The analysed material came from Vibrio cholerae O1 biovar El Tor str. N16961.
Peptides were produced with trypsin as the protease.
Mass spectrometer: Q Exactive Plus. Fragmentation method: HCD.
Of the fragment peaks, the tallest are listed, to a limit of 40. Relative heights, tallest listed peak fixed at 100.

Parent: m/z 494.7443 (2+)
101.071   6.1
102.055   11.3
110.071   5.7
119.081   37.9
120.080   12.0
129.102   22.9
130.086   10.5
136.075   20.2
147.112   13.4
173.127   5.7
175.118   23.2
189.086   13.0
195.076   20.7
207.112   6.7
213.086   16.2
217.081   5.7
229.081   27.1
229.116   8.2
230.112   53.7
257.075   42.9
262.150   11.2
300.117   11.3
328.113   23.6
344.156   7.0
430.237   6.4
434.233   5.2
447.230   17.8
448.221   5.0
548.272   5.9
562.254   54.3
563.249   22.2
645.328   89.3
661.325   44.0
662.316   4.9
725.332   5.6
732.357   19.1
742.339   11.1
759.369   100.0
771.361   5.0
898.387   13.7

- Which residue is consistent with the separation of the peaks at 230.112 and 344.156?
  The spacing of 114.044 matches asparagine (N), whose residue mass is 114.043.

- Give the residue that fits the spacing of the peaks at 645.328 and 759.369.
  The spacing comes out at 114.041. That corresponds to asparagine (N), residue mass 114.043.

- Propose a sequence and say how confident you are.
  #1 TQNPNSATR | very strong

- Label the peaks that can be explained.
  759.369: y7
645.328: y6
230.112: b2
175.118: y1
213.086: b2-NH3
742.339: y7-NH3
344.156: b3
101.071: immonium Q
548.272: y5
434.233: y4

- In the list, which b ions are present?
  b2 and b3.